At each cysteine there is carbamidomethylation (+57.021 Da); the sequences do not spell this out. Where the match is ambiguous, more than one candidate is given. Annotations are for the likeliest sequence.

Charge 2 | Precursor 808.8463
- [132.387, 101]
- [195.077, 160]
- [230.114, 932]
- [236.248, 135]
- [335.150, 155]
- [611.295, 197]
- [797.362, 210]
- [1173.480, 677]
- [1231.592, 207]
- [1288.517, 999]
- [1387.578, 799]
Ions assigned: y2 +CR at 335.150 | y4 +YI at 611.295 | y6 +GE at 797.362 | y10 at 1173.480 | y11 +D at 1288.517 | y12 +V at 1387.578 | b2 +TQ at 230.114
Top hit: TQVDSSDSGEYICR
Confidence: probable, 90%
Mods: only the fixed ones
Elemental formula: C64H101N19O28S
Monoisotopic mass: 1615.6784 Da
Matched intensity: 87%
Bond coverage: 6 of 13
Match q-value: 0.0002
From protein: Titin (Ttn, A2ASS6)
Location: 8909-8922
Cleavage: one end was not made by the enzyme

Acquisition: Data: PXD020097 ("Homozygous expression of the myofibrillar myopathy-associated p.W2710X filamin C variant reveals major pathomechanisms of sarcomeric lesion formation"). Organism of origin: Mus musculus. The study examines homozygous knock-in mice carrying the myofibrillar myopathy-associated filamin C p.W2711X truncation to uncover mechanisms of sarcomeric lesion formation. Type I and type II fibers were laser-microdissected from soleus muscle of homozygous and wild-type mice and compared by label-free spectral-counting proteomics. Laser microdissection of type I and II soleus fiber sarcoplasm; formic acid lysis, reduction/alkylation, tryptic digestion; ~200 ng peptides on UltiMate 3000 nano LC coupled to Q Exactive, label-free DDA; Mascot search, spectral counting. Digestion of the proteins employed trypsin. The data come from Q Exactive.